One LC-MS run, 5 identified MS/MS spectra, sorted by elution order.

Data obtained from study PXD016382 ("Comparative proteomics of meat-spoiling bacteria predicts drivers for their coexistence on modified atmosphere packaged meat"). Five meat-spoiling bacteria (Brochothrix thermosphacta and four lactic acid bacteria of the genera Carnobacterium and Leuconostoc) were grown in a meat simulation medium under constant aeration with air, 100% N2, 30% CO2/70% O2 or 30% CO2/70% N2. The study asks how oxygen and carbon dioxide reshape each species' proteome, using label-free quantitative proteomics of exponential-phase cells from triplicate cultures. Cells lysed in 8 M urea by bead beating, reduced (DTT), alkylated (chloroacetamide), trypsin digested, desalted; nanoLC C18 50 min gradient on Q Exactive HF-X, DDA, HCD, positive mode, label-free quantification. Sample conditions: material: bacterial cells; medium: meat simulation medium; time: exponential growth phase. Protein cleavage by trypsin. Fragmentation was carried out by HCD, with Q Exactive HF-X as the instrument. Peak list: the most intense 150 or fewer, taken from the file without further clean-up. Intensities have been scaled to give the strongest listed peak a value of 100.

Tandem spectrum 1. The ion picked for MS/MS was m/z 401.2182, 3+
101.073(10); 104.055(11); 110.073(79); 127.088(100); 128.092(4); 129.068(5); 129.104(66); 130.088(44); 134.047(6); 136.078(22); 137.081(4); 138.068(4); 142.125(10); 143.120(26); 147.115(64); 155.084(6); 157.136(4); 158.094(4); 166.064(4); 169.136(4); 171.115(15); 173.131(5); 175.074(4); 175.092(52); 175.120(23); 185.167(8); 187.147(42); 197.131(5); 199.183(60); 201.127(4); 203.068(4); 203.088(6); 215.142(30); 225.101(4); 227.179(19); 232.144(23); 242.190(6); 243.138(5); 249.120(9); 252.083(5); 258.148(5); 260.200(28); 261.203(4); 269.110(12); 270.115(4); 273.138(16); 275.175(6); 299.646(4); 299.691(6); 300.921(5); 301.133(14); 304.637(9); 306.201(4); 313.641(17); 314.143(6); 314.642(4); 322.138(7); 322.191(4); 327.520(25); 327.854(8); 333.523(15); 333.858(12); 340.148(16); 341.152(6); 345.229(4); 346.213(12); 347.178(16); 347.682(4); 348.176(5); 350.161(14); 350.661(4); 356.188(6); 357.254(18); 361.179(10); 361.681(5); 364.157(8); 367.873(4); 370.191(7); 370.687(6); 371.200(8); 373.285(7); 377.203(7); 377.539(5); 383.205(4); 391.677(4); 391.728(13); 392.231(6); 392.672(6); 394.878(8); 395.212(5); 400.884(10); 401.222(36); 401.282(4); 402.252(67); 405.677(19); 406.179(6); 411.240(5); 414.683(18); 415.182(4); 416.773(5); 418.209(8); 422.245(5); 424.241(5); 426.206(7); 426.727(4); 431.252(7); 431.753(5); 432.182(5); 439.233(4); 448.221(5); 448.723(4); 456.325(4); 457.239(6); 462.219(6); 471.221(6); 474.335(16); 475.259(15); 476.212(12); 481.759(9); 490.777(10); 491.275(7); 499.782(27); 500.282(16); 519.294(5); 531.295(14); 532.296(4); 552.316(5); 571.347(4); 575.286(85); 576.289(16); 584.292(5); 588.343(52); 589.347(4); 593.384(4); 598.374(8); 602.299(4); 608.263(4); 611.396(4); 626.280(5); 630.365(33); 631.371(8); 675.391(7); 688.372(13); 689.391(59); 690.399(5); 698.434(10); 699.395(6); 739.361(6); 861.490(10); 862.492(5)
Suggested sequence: AMHYSHTLLK picked at isotope +1
Est. probability: 99%
What each peak is: immonium M = 104.055, immonium H = 110.073, y1-H2O = 129.104, y1-NH3 = 130.088, immonium Y = 136.078, immonium Y isotope = 137.081, y1 = 147.115, a2 = 175.092, y3++ = 187.147, b2 = 203.088, y2-H2O = 242.190, y2 = 260.200, y2 isotope = 261.203, y5++ = 306.201, b3-H2O = 322.138, y8+++ = 333.523, y8+++ isotope = 333.858, b3 = 340.148, b3 isotope = 341.152, b6++ = 364.157, y3 = 373.285, y9+++ = 377.203, y9+++ isotope = 377.539, parent-H2O+++ = 394.878, parent-H2O+++ isotope = 395.212, parent+++ = 400.884, parent+++ isotope = 401.222, b7-H2O++ = 405.677, b7-H2O++ isotope = 406.179, b7++ = 414.683, b7++ isotope = 415.182, y7-H2O++ = 422.245, y7++ = 431.252, y7++ isotope = 431.753, internal SHTL = 439.233, y4-H2O = 456.325, b8-H2O++ = 462.219, b8++ = 471.221, y4 = 474.335, y8-H2O++ = 490.777, y8-H2O++ isotope = 491.275, y8++ = 499.782, y8++ isotope = 500.282, y5-H2O = 593.384, y5 = 611.396, y6 = 698.434, y7 = 861.490, y7 isotope = 862.492

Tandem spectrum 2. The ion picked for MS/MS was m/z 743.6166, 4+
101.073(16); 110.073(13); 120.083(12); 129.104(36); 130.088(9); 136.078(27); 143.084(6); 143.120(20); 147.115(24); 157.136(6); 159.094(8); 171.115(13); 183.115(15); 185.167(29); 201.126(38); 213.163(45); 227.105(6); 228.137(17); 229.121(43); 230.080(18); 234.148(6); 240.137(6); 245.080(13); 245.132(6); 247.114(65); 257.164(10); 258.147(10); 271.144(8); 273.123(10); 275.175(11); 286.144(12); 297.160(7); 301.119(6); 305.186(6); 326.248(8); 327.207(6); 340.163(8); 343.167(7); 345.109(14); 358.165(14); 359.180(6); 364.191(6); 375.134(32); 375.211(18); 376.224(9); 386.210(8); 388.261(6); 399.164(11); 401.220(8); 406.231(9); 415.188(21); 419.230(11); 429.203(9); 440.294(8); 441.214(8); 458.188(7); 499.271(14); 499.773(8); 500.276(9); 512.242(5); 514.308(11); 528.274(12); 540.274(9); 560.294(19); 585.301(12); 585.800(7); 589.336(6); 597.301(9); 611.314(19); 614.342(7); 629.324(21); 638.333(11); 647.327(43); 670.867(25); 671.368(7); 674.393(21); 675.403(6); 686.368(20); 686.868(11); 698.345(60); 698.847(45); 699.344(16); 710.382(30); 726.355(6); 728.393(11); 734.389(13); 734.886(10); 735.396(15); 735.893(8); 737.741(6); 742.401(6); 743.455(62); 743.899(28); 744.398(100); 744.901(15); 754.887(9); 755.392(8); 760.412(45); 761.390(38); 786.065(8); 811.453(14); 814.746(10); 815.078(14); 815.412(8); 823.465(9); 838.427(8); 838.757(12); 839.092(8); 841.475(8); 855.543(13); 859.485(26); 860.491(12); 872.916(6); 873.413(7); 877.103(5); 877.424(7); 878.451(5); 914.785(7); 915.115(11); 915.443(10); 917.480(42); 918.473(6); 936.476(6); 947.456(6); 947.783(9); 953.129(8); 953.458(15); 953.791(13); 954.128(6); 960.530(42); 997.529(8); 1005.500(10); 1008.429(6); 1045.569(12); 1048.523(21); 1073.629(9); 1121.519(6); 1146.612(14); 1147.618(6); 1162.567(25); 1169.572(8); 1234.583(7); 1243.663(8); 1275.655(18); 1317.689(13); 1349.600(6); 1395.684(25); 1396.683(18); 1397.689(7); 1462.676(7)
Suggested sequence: IDNDASFAQHSLYLPEGDWHSQALQK picked at isotope +1
Est. probability: 99%
What each peak is: immonium Q = 101.073, immonium H = 110.073, immonium F = 120.083, y1-H2O = 129.104, y1-NH3 = 130.088, immonium Y = 136.078, y1 = 147.115, immonium W = 159.094, a2 = 201.126, b2 = 229.121, y2-H2O = 257.164, y2-NH3 = 258.147, y2 = 275.175, internal NDA = 301.119, b3 = 343.167, internal DND = 345.109, internal SLY = 364.191, y3 = 388.261, y7++ = 406.231, b4 = 458.188, y8++ = 499.271, y8++ isotope = 499.773, y8++ 2nd isotope = 500.276, y10++ = 585.301, y10++ isotope = 585.800, y6 = 674.393, y12++ = 698.345, y12++ isotope = 698.847, y12++ 2nd isotope = 699.344, y13++ = 754.887, y13++ isotope = 755.392, y7 = 811.453, y21+++ = 814.746, y21+++ isotope = 815.078, y21+++ 2nd isotope = 815.412, y22+++ = 838.427, y22+++ isotope = 838.757, y22+++ 2nd isotope = 839.092, y24+++ = 914.785, y24+++ isotope = 915.115, y24+++ 2nd isotope = 915.443, y16++ = 936.476, y25+++ = 953.129, y25+++ isotope = 953.458, y25+++ 2nd isotope = 953.791, y25+++ 3rd isotope = 954.128, y8 = 997.529, y10 = 1169.572, y12 = 1395.684, y12 isotope = 1396.683, y12 2nd isotope = 1397.689, b13 = 1462.676

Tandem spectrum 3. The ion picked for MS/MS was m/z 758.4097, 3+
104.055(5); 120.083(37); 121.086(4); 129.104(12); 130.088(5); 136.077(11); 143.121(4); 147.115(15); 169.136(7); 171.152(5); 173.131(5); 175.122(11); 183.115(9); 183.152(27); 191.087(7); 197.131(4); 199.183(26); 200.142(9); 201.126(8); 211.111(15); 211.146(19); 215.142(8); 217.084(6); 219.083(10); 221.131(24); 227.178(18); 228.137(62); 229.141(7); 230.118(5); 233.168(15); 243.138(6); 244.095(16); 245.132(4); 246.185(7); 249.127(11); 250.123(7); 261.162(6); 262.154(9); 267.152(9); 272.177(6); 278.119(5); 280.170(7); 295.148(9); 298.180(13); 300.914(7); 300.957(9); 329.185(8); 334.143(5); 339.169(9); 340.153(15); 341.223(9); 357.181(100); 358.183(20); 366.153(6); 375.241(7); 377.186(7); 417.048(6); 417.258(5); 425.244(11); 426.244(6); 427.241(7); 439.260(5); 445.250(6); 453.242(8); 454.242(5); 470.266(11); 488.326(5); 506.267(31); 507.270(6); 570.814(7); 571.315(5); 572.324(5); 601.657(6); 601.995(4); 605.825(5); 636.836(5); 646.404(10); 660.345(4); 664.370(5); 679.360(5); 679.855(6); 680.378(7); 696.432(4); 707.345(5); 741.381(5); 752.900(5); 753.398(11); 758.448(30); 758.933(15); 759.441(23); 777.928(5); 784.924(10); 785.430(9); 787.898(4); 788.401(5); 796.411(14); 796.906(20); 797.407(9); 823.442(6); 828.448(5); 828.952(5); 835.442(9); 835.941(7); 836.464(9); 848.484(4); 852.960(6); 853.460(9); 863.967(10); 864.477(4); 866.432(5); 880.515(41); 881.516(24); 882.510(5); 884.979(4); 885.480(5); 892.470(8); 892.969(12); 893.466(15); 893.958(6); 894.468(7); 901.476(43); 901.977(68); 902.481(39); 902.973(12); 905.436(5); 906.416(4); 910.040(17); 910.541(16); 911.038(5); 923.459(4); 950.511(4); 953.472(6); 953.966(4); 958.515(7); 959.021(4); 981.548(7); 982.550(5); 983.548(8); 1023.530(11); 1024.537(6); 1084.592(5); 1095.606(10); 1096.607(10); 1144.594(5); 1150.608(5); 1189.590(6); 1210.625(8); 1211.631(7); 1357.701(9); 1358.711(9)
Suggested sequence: LNELPLSFFDNTPHGTIISR picked at isotope +2
Est. probability: 99%
What each peak is: immonium F = 120.083, immonium F isotope = 121.086, y1 = 175.122, a2 = 200.142, b2-NH3 = 211.111, b2 = 228.137, b2 isotope = 229.141, y2-NH3 = 245.132, y2 = 262.154, internal PLS-H2O = 280.170, internal PLS = 298.180, a3 = 329.185, b3-H2O = 339.169, b3-NH3 = 340.153, b3 = 357.181, b3 isotope = 358.183, y3 = 375.241, internal PLSF = 445.250, b4-NH3 = 453.242, b4-NH3 isotope = 454.242, b4 = 470.266, y4 = 488.326, y11++ = 605.825, y6 = 646.404, y12++ = 679.360, y12++ isotope = 679.855, internal PLSFFD = 707.345, y13++ = 752.900, y13++ isotope = 753.398, y14-NH3++ = 787.898, y14-NH3++ isotope = 788.401, y14++ = 796.411, y14++ isotope = 796.906, y14++ 2nd isotope = 797.407, y15++ = 852.960, y15++ isotope = 853.460, y8 = 880.515, y8 isotope = 881.516, y16-H2O++ = 892.470, y16-NH3++ = 892.969, y16-NH3++ isotope = 893.466, y16++ = 901.476, y16++ isotope = 901.977, y16++ 2nd isotope = 902.481, y9 = 981.548, y9 isotope = 982.550, y9 2nd isotope = 983.548, y10 = 1095.606, y10 isotope = 1096.607, y11 = 1210.625, y11 isotope = 1211.631, y12 = 1357.701, y12 isotope = 1358.711

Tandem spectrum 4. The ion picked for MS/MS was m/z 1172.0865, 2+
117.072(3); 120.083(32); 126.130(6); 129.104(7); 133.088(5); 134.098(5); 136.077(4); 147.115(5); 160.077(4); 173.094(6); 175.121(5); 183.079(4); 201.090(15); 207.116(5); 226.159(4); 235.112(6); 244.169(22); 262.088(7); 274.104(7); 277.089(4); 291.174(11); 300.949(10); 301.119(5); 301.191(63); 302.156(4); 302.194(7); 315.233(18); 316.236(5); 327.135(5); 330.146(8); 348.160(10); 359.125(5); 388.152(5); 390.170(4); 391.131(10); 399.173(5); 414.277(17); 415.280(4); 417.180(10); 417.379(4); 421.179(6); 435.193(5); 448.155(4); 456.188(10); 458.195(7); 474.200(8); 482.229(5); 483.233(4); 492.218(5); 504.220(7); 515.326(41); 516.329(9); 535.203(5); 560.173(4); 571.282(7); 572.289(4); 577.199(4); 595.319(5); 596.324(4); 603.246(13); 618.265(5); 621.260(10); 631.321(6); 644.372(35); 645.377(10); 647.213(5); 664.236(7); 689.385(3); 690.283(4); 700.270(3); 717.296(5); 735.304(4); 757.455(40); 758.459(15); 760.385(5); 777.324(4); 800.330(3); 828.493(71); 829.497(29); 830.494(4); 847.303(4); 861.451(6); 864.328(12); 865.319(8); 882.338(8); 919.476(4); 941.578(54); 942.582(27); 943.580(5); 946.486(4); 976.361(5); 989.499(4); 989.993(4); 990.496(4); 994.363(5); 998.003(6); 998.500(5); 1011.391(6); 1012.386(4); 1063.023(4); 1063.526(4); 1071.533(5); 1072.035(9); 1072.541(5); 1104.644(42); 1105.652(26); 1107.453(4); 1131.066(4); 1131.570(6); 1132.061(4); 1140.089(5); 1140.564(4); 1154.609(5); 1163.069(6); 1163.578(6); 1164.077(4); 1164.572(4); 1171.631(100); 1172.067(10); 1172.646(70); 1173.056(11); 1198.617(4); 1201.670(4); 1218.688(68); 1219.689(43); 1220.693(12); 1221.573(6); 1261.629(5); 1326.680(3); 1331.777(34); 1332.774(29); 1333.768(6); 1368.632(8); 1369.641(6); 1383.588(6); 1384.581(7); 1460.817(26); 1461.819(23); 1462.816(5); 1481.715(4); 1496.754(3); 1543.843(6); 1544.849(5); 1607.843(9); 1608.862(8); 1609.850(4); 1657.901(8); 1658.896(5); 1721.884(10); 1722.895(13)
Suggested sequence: EAFSGENM(ox)ELNYLALETLGPK picked at isotope +1
Est. probability: 99%
What each peak is: immonium F = 120.083, y1-H2O = 129.104, immonium Y = 136.077, y1 = 147.115, a2 = 173.094, b2-H2O = 183.079, b2 = 201.090, internal FS-CO = 207.116, y2-H2O = 226.159, internal FS = 235.112, y2 = 244.169, internal NM(ox) = 262.088, internal SGE = 274.104, internal M(ox)E = 277.089, internal GEN = 301.119, y3 = 301.191, y3 isotope = 302.194, b3-H2O = 330.146, b3 = 348.160, internal SGEN = 388.152, internal ENM(ox) = 391.131, y4 = 414.277, y4 isotope = 415.280, b4-H2O = 417.180, internal FSGE = 421.179, b4 = 435.193, internal GENM(ox) = 448.155, b5-H2O = 474.200, b5 = 492.218, internal NM(ox)EL = 504.220, y5 = 515.326, y5 isotope = 516.329, b6-H2O = 603.246, b6 = 621.260, y6 = 644.372, y6 isotope = 645.377, b7-H2O = 717.296, b7 = 735.304, y7 = 757.455, y7 isotope = 758.459, y8 = 828.493, y8 isotope = 829.497, y8 2nd isotope = 830.494, y15++ = 861.451, b8-H2O = 864.328, b8-NH3 = 865.319, b8 = 882.338, y9 = 941.578, y9 isotope = 942.582, y9 2nd isotope = 943.580, y18-NH3++ = 989.499, y18-NH3++ isotope = 989.993, y18-NH3++ 2nd isotope = 990.496, b9-NH3 = 994.363, y18++ = 998.003, y18++ isotope = 998.500, b9 = 1011.391, b9 isotope = 1012.386, y19-NH3++ = 1063.023, y19-NH3++ isotope = 1063.526, y19++ = 1071.533, y19++ isotope = 1072.035, y19++ 2nd isotope = 1072.541, y10 = 1104.644, y10 isotope = 1105.652, b10-NH3 = 1107.453, parent-NH3++ = 1163.069, parent-NH3++ isotope = 1163.578, parent-NH3++ 2nd isotope = 1164.077, parent-NH3++ 3rd isotope = 1164.572, y11-NH3 = 1201.670, y11 = 1218.688, y11 isotope = 1219.689, y11 2nd isotope = 1220.693, y12 = 1331.777, y12 isotope = 1332.774, y12 2nd isotope = 1333.768, y13 = 1460.817, y13 isotope = 1461.819, y13 2nd isotope = 1462.816, y14 = 1607.843, y15-CH4SO = 1657.901, y15-CH4SO isotope = 1658.896

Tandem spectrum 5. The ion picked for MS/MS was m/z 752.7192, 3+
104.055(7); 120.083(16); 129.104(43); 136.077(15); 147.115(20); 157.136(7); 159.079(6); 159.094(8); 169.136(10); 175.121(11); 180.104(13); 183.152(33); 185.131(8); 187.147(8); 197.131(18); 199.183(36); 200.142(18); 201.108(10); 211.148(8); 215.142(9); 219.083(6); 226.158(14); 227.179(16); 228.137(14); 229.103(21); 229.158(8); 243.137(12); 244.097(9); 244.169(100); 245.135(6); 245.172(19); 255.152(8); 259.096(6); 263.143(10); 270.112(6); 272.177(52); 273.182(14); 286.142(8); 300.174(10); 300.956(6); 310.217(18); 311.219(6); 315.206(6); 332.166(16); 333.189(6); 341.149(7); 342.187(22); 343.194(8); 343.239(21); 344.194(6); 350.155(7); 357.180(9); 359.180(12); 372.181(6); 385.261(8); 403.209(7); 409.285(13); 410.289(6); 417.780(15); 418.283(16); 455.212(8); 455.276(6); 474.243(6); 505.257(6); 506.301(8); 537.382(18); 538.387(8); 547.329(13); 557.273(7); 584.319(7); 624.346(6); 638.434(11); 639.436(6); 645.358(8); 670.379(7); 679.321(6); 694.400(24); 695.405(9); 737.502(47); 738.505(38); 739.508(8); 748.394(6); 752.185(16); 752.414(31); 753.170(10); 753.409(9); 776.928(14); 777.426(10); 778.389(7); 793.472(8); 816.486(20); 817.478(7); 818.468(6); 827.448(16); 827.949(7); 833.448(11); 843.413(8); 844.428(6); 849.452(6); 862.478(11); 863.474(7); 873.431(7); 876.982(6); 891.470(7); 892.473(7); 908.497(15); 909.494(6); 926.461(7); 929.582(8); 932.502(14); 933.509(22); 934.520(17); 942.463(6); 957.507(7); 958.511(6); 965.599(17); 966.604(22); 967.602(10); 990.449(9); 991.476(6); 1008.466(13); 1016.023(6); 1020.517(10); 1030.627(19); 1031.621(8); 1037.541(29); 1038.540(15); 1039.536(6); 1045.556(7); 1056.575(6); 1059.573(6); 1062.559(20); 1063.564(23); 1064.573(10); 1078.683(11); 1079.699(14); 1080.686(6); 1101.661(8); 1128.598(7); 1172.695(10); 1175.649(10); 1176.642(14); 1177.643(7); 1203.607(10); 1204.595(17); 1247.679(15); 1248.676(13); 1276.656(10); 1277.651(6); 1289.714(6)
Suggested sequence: EMDKPFLM(ox)PIEDVFTITGR picked at isotope +1
Est. probability: 85%
What each peak is: immonium M = 104.055, immonium F = 120.083, y1 = 175.121, b4-NH3++ = 244.097, y3 = 333.189, y5 = 547.329, y11++ = 624.346, y6 = 694.400, y6 isotope = 695.405, y7 = 793.472, b7-H2O = 843.413, y8-NH3 = 891.470, y8-NH3 isotope = 892.473, y8 = 908.497, y8 isotope = 909.494, b8-H2O = 990.449, b8 = 1008.466, y9-NH3 = 1020.517, y9 = 1037.541, y9 isotope = 1038.540, y9 2nd isotope = 1039.536, y18++ = 1063.564, y11 = 1247.679, y11 isotope = 1248.676